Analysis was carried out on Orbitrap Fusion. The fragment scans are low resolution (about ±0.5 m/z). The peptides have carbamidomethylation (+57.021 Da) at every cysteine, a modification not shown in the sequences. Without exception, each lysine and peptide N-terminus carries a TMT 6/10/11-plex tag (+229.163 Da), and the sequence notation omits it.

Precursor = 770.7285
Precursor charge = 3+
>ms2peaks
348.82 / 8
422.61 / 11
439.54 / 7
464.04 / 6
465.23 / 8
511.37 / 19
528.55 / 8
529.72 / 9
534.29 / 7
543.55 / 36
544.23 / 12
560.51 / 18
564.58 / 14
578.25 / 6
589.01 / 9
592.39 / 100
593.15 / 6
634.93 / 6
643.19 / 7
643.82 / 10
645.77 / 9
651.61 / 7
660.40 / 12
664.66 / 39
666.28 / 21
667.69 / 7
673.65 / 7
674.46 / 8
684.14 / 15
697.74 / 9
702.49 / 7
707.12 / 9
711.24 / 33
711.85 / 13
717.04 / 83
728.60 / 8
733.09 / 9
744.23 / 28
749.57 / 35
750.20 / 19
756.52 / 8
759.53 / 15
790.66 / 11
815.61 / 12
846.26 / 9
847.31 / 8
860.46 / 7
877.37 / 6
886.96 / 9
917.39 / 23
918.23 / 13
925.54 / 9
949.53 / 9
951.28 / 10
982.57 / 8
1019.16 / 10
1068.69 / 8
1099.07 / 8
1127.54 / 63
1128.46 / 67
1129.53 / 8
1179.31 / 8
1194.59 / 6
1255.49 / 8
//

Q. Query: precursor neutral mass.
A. A neutral mass of 2309.164 Da follows from (m/z − 1.00728) × 3.

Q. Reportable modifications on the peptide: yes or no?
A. Yes, the peptide carries phosphorylation on S4 and oxidation on M5.

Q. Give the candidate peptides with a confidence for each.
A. RLES[Phospho]M[Oxidation]LQPLAQELEATR [0.99]

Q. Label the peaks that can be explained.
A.
y10+	1127.54
b7-H3PO4++	543.55
y13-H2O++	749.57
y8+	917.39
b10-H3PO4++	684.14
y10++	564.58
b10++	733.09
b9++	697.74
y7+	846.26
b16++	1068.69
b6++	528.55
b14++	982.57
y11+	1255.49

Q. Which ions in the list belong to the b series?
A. b6, b9, b10, b14 and b16.

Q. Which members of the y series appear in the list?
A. y7, y8, y10 and y11.

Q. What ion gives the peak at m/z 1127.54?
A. m/z 1127.54 represents y10+, namely the last 10 residues (PLAQELEATR), charge 1+.